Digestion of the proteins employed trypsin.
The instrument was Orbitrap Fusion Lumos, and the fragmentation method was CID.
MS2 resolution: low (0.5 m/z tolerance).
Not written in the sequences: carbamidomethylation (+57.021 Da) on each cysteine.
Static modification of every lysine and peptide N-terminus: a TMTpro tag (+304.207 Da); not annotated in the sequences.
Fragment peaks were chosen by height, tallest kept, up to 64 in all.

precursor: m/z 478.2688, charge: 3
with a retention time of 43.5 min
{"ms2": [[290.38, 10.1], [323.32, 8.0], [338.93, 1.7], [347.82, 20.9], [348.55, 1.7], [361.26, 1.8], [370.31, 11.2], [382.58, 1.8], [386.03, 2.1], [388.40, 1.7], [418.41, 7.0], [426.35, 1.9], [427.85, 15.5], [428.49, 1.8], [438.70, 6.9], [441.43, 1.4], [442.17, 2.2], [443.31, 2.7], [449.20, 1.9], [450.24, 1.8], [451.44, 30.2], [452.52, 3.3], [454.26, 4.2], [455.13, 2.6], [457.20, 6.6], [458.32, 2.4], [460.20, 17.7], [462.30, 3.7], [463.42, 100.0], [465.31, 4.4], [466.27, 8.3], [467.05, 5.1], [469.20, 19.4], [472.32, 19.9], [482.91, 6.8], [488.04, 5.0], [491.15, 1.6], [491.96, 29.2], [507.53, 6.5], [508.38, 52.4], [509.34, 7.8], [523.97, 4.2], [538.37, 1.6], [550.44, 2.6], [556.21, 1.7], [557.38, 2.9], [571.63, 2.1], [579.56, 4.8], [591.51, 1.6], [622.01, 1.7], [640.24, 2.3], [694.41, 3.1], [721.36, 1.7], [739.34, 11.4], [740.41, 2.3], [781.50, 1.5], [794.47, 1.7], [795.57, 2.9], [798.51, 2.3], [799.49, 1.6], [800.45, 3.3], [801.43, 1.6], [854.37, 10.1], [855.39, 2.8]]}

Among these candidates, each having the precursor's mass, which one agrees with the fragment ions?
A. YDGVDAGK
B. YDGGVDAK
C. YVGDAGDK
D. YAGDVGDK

Option A, YDGVDAGK.

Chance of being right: 0.98
Peak annotations:
451.44	y1+ +K
508.38	y2+ +G
579.56	y3+ +A
290.38	y3++
694.41	y4+ +D
347.82	y4++
640.24	b3+ +YDG
739.34	b4+ +V
370.31	b4++
854.37	b5+ +D
427.85	b5++
463.42	b6++ +A
491.96	b7++ +G
472.32	p-H2O+++
452.52	y1+ 13C
509.34	y2+ 13C
740.41	b4+ 13C
855.39	b5+ 13C